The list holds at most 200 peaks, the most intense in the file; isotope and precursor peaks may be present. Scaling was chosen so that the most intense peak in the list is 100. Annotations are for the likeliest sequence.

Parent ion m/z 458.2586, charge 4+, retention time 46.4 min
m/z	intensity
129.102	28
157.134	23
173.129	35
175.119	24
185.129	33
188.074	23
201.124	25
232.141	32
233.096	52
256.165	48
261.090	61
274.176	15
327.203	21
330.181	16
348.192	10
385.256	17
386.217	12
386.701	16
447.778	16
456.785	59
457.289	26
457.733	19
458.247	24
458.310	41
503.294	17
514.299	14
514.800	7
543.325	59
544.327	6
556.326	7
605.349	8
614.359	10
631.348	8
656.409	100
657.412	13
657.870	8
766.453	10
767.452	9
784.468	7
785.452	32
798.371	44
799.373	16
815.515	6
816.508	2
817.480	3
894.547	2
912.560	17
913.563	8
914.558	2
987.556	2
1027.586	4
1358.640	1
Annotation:
| m/z | ion |
|---|---|
| 129.102 | y1-H2O |
| 330.181 | b3-H2O |
| 348.192 | b3 |
| 447.778 | y8-H2O^2+ |
| 514.299 | y9^2+ |
| 514.800 | y9^2+ 13C |
| 605.349 | y11-H2O^2+ |
| 614.359 | y11^2+ |
| 657.870 | y12^2+ |
| 815.515 | y7 |
| 894.547 | y8-H2O |
| 912.560 | y8 |
| 913.563 | y8 13C |
| 1027.586 | y9 |
Call: FSIAPSSLDPSSRKPLK
How sure: 0.90
Chemical formula: C82H136N22O25
Monoisotopic mass: 1829.0047 Da
Precursor mass error: +0.3 ppm
Share of listed intensity explained: 14%
Bonds covered: 6 of 16
From protein: Serine/threonine-protein kinase PLK1 (Plk1, Q07832)
Position in protein: 325-341
Species: Mus musculus
Observed mass: 1829.005 Da
Stretches of unproven order: F1-I3, A4-P5, S7-L8, S11-K17
Likely interfering peptide: MELGTPLR [z=2] - y1 175.119, b2 261.090, y3 385.256, y5 543.325, y6 656.409, y7 785.452

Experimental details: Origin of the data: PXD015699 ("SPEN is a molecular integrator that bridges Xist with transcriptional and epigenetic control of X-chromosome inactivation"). The sample analysed here came from Mus musculus. Sample conditions: material: nuclear extract; extract: GFP-trap immunoprecipitate. The enzyme used for digestion was trypsin. MS/MS on Q Exactive HF-X, fragmentation by HCD.